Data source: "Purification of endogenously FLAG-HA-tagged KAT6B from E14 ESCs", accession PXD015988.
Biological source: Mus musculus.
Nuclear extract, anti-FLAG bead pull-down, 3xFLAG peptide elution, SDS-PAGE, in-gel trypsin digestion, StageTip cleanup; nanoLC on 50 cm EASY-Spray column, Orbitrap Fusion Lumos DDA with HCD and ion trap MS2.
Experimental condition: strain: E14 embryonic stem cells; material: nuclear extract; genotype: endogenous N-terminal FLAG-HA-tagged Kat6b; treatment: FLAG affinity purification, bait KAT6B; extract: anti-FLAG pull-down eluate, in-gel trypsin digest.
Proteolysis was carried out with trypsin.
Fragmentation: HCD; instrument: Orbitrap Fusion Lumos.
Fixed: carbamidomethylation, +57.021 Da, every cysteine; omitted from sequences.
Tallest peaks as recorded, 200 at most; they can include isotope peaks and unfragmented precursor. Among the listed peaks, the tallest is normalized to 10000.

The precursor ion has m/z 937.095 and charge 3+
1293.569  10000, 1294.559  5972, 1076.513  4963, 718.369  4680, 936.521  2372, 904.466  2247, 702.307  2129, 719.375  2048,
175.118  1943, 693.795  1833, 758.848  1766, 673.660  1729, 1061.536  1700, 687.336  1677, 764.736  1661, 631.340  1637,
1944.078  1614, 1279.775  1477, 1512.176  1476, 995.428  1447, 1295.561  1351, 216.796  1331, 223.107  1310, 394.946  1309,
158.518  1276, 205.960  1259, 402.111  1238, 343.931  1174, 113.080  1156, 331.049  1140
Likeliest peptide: SYVTHVADSTNNNLGCGDSVSEEVVR
P(correct): 90%
Modifications: only the fixed ones | Calculated monoisotopic mass: 2808.2621 Da | Backbone bonds with an ion: 8 of 25 | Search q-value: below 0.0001 | Protein's organism: Mus musculus | Precursor neutral mass: 2808.263 Da | Order not shown by the fragments: S1-V6, A7-N13, G15-C16, G17-D18, S19-V20, E22-V25
Peak identities: 175.118: y(1), 223.107: a(2), 631.340: y(5), 687.336: b(6), 693.795: b(13)-NH3 2+, 702.307: b(13) 2+, 718.369: y(6), 719.375: y(6) M+1, 758.848: b(14) 2+, 904.466: y(8), 1076.513: y(10), 1293.569: y(12)